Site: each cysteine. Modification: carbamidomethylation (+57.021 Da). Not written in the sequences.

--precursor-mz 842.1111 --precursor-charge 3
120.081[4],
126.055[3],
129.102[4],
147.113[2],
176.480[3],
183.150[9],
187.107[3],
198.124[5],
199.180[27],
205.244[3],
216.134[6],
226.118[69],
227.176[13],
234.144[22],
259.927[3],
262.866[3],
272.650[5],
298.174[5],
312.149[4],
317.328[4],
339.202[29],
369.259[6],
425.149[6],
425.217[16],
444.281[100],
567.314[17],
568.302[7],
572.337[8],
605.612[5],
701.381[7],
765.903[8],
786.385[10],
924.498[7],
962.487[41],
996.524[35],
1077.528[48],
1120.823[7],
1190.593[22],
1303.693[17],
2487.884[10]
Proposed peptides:
  IISVEEDPLPQLLDGGFEQPLSK (99%)
Mods: none
Molecular formula: C114H182N26O38
Calculated mass: 2523.3108 Da
Mass error: +0.3 ppm
Explained intensity: 82%
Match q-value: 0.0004
Protein match: EF-hand calcium-binding domain-containing protein 4B (CRACR2A, Q9BSW2)
Taxon: Homo sapiens
Precursor neutral mass: 2523.311 Da
Residues the ladder does not order: S3-D7, P8-L9, P10-Q11, G15-F17, P20-L21
Peak labels: 120.081 [immonium F], 129.102 [y1-H2O+], 147.113 [y1+], 187.107 [internal SV], 198.124 [internal PQ-CO], 199.180 [a2+], 216.134 [y2-H2O+], 226.118 [internal PQ], 227.176 [b2+], 234.144 [y2+], 298.174 [internal PLS], 339.202 [internal LPQ], 444.281 [y4+], 567.314 [internal PQLLD], 572.337 [y5+], 701.381 [y6+], 786.385 [b7+], 962.487 [y9+], 996.524 [b9+], 1077.528 [y10+], 1190.593 [y11+], 1303.693 [y12+]

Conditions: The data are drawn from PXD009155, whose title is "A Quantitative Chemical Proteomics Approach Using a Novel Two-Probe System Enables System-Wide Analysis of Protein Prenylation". Species listed for the study: Homo sapiens and Mus musculus. Cleavage enzyme: trypsin. Recorded on Q Exactive.